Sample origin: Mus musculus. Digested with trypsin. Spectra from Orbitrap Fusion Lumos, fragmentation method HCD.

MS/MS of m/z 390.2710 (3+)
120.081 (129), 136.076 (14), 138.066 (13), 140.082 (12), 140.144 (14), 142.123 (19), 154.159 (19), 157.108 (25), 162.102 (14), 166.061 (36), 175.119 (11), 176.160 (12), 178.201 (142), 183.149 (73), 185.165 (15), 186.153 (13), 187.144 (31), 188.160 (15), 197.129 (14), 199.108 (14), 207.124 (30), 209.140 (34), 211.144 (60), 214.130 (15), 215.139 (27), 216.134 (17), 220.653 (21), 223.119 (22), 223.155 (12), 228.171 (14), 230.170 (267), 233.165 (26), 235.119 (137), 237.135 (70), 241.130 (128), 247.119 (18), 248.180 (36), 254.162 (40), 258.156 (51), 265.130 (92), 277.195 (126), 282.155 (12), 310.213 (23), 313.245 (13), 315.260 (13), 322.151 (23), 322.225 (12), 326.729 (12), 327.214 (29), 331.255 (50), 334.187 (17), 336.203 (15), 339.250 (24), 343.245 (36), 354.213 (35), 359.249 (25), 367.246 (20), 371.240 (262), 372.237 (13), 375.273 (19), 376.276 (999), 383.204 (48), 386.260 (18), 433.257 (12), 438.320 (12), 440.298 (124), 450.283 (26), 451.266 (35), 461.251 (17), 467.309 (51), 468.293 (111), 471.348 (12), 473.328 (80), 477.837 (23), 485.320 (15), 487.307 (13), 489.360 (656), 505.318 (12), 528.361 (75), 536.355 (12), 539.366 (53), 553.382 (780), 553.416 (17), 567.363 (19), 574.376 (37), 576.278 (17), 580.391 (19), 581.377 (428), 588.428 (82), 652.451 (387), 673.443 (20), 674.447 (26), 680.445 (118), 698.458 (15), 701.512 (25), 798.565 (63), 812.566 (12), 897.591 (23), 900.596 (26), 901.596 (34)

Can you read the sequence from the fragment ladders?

The 3+ precursor ion, m/z 390.2710, has neutral mass 1167.791 Da.

Stepping through the y ions from the C-terminus, beginning from water plus a proton (19.018):
y1 376.276: +357.258 = K(+229.16)
y2 489.360: +113.084 = L/I
y3 588.428: +99.068 = V
y4 701.512: +113.084 = L/I
y5 798.565: +97.053 = P
End of the y ladder to MH+: 370.23 = a gap, left open

Stepping through the b ions from the N-terminus, beginning from a proton (1.007):
b2 215.139: +214.132 = a gap, perhaps L/I + T
b3 371.240: +156.101 = R
b4 468.293: +97.053 = P
b5 581.377: +113.084 = L/I
b6 680.445: +99.068 = V
Delta mass, final b ion to full peptide (MH+ minus water): 470.34 = a gap, perhaps K(+229.16) + L/I

Putting the steps together: (214.132 Da)RPLVLK(tmt). This is not a full sequence. L = Leu or Ile.

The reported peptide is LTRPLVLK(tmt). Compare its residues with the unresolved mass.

214.132 = LT (calculated 214.132)
Calculated mass 1167.791 Da; observed 1167.791 Da.

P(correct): 99%
Ions assigned: 183.149: int. PL-CO, 187.144: a2, 197.129: b2-H2O, 211.144: int. PL, 215.139: b2, 230.170: tag ion, 254.162: int. RP, 258.156: int. TR, 310.213: int. PLV, 343.245: a3, 354.213: b3-NH3, 359.249: y1-NH3, 367.246: int. RPL, 371.240: b3, 376.276: y1, 440.298: a4, 450.283: b4-H2O, 451.266: b4-NH3, 468.293: b4, 471.348: y2-H2O, 477.837: y6 2+, 489.360: y2, 528.361: y7 2+, 553.382: a5, 581.377: b5, 588.428: y3, 652.451: a6, 680.445: b6, 701.512: y4, 798.565: y5